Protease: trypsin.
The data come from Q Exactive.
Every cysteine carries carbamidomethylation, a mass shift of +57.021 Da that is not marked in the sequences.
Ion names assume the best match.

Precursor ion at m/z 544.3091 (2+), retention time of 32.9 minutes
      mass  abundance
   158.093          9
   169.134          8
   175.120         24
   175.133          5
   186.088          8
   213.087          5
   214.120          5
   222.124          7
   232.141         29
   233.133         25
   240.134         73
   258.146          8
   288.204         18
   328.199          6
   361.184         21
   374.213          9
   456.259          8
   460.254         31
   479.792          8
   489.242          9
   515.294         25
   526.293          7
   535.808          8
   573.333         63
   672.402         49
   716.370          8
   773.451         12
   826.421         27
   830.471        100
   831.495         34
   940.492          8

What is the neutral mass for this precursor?
A neutral mass of 1086.604 Da follows from (m/z − 1.00728) × 2.

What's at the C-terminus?
Arginine (R)

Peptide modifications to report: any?
No, none.

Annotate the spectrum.
| m/z | ion |
|---|---|
| 175.120 | y1 |
| 232.141 | y2 |
| 361.184 | y3 |
| 460.254 | y4 |
| 573.333 | y5 |
| 672.402 | y6 |
| 773.451 | y7 |
| 830.471 | y8 |
| 479.792 | y9++ |
| 258.146 | b2 |
| 158.093 | y1-NH3 |
| 328.199 | y6-NH3++ |
| 240.134 | b2-H2O |

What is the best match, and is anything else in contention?
EKGTVLVEGR (confidence 99%)

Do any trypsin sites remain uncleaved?
1 missed: after K2.

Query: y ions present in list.
y1, y2, y3, y4, y5, y6, y7, y8 and y9.